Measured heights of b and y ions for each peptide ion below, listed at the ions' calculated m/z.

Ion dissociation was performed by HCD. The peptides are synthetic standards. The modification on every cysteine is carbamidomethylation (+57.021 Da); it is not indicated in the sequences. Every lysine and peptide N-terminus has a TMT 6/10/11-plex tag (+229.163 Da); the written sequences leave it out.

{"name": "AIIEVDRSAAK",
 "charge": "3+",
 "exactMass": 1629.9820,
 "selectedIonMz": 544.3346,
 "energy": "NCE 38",
 "mz": [301.207,376.276,381.245,414.291,438.759,447.313,488.293,513.811,518.350,527.375,552.814,557.327,592.845,605.382,609.356,656.418,665.898,755.486,761.483,870.513],
 "rel_int": [34,32,100,39,6,47,56,28,37,37,10,6,4,60,19,74,29,19,3,35],
 "assignment": ["b1","y1","y5^2+","b2","y6^2+","y2","y7^2+","b7^2+","y3","b3","y8^2+","b8^2+","b9^2+","y4","y9^2+","b4","y10^2+","b5","y5","b6"]}

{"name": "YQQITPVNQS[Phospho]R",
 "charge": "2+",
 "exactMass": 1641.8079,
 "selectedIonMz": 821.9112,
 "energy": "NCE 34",
 "mz": [175.119,393.234,521.292,649.351,762.435,863.482,960.535,1059.604,1173.646],
 "rel_int": [36,92,66,97,70,100,4,32,15],
 "assignment": ["y1","b1","b2","b3","b4","b5","b6","b7","b8"]}

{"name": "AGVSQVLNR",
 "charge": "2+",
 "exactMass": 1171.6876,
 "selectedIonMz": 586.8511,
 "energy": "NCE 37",
 "mz": [175.119,289.162,301.207,358.229,402.246,457.297,501.314,544.329,629.373,672.388,716.405,771.456,815.473,872.495,884.540],
 "rel_int": [67,8,25,21,8,33,4,21,4,100,21,67,8,38,21],
 "assignment": ["y1","y2","b1","b2","y3","b3","y4","b4","y5","b5","y6","b6","y7","y8","b7"]}

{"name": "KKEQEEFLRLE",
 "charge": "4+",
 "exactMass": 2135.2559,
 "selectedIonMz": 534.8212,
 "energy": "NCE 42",
 "mz": [148.060,261.145,294.218,315.567,358.581,401.267,417.246,444.281,472.847,487.296,536.318,537.368,574.013,601.397,665.919,677.398,730.440,775.425,803.974,806.441,860.516,935.483,1063.542,1192.584],
 "rel_int": [21,17,12,10,30,17,14,35,2,100,43,6,25,6,12,39,37,6,10,24,3,13,12,6],
 "assignment": ["y1","y2","b1^2+","b2^3+","b3^3+","b4^3+","y3","b5^3+","b2^2+","b6^3+","b7^3+","b3^2+","b8^3+","b4^2+","b5^2+","y5","b6^2+","y10^2+","b7^2+","y6","b8^2+","y7","y8","y9"]}

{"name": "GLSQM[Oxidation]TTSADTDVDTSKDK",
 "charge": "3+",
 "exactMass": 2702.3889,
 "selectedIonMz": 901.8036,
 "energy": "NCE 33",
 "mz": [287.192,376.276,400.276,424.784,468.300,487.308,491.303,518.824,576.337,615.366,625.871,683.385,733.909,762.402,791.422,826.941,848.561,863.449,870.457,920.981,935.593,964.497,971.505,1036.640,1051.529,1151.667,1164.568,1237.593,1250.736,1365.763,1453.668,1466.810,1581.837,1652.874,1667.763,1739.906,1840.954],
 "rel_int": [40,100,45,6,13,43,24,89,12,59,45,11,32,8,6,8,7,5,16,19,16,3,7,20,3,22,3,5,11,7,3,7,7,4,2,4,2],
 "assignment": ["b1","y1","b2","y3^2+","y4^2+","b3","y2","y5^2+","y6^2+","b4","y7^2+","y8^2+","y9^2+","b5","y10^2+","y11^2+","y3","b6","y12^2+","y13^2+","y4","b7","y14^2+","y5","b8","y6","b18^2+","b10","y7","y8","b12","y9","y10","y11","b14","y12","y13"]}

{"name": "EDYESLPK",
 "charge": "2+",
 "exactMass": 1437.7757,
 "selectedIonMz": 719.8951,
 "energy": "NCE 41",
 "mz": [359.213,376.276,473.328,474.240,586.413,637.303,673.445,766.346,802.487,853.378,965.551,966.462,1063.515,1080.578],
 "rel_int": [15,14,100,53,7,12,10,28,4,40,7,15,1,3],
 "assignment": ["b1","y1","y2","b2","y3","b3","y4","b4","y5","b5","y6","b6","b7","y7"]}

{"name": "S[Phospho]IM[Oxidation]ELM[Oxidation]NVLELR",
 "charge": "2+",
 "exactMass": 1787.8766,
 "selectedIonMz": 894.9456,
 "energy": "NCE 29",
 "mz": [175.119,288.203,397.169,417.246,510.253,530.330,629.398,657.288,743.441,786.331,890.476,899.415,1003.560,1132.603,1259.561,1392.723],
 "rel_int": [46,100,57,19,6,22,9,10,18,12,12,11,12,10,8,11],
 "assignment": ["y1","y2","b1","y3","b2","y4","y5","b3","y6","b4","y7","b5","y8","y9","b8","y11"]}

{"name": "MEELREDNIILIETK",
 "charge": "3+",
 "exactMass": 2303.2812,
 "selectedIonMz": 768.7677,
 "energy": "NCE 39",
 "mz": [361.211,376.276,444.744,477.323,490.253,509.265,566.779,606.366,619.296,623.800,680.342,708.911,719.450,732.380,736.884,793.427,832.534,843.504,849.969,888.481,914.490,945.618,1017.524,1132.551,1172.745,1246.594,1359.678,1472.762,1585.846],
 "rel_int": [19,66,13,59,33,7,100,59,68,82,42,4,39,31,40,26,33,7,3,4,4,14,2,21,5,17,9,7,4],
 "assignment": ["b1","y1","b5^2+","y2","b2","b6^2+","b7^2+","y3","b3","b8^2+","b9^2+","y10^2+","y4","b4","b10^2+","b11^2+","y5","y12^2+","b12^2+","b5","b13^2+","y6","b6","b7","y8","b8","b9","b10","b11"]}